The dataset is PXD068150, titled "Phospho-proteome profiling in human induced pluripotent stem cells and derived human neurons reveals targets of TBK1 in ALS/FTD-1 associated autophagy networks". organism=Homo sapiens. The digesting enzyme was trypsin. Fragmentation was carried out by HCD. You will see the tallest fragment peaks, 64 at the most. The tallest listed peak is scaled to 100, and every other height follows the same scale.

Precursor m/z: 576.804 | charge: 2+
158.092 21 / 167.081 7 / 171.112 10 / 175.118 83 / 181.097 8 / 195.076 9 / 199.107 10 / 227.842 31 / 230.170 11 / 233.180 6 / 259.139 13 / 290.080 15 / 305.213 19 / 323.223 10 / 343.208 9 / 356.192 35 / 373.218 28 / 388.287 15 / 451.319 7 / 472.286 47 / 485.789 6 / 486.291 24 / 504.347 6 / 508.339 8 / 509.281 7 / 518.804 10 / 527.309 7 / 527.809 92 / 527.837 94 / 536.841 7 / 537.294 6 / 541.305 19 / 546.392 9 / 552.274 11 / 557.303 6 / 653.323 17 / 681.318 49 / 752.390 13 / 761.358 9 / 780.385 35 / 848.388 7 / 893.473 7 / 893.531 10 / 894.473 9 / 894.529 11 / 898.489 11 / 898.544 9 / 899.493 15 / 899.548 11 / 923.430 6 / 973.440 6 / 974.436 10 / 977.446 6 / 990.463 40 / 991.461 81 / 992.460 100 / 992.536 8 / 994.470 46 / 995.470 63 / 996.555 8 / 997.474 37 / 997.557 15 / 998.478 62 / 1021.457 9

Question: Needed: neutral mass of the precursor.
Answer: By the relation M = (m/z − 1.00728) × 2, M is 1151.593 Da.

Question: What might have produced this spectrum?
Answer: {"(+304.21)-SC(+57.02)EVPTR": "very strong"}

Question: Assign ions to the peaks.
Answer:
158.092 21 y1-NH3 / 167.081 7 unassigned / 171.112 10 unassigned / 175.118 83 y1 / 181.097 8 unassigned / 195.076 9 unassigned / 199.107 10 unassigned / 227.842 31 unassigned / 230.170 11 unassigned / 233.180 6 unassigned / 259.139 13 y2-NH3 / 290.080 15 unassigned / 305.213 19 tag ion / 323.223 10 unassigned / 343.208 9 unassigned / 356.192 35 y3-NH3 / 373.218 28 y3 / 388.287 15 unassigned / 451.319 7 unassigned / 472.286 47 y4 / 485.789 6 unassigned / 486.291 24 unassigned / 504.347 6 unassigned / 508.339 8 unassigned / 509.281 7 unassigned / 518.804 10 unassigned / 527.309 7 unassigned / 527.809 92 unassigned / 527.837 94 unassigned / 536.841 7 unassigned / 537.294 6 unassigned / 541.305 19 unassigned / 546.392 9 unassigned / 552.274 11 b2 / 557.303 6 unassigned / 653.323 17 a3 / 681.318 49 b3 / 752.390 13 a4 / 761.358 9 y6 / 780.385 35 b4 / 848.388 7 unassigned / 893.473 7 unassigned / 893.531 10 unassigned / 894.473 9 unassigned / 894.529 11 unassigned / 898.489 11 unassigned / 898.544 9 unassigned / 899.493 15 unassigned / 899.548 11 unassigned / 923.430 6 unassigned / 973.440 6 unassigned / 974.436 10 unassigned / 977.446 6 unassigned / 990.463 40 unassigned / 991.461 81 unassigned / 992.460 100 unassigned / 992.536 8 unassigned / 994.470 46 unassigned / 995.470 63 unassigned / 996.555 8 unassigned / 997.474 37 unassigned / 997.557 15 unassigned / 998.478 62 unassigned / 1021.457 9 unassigned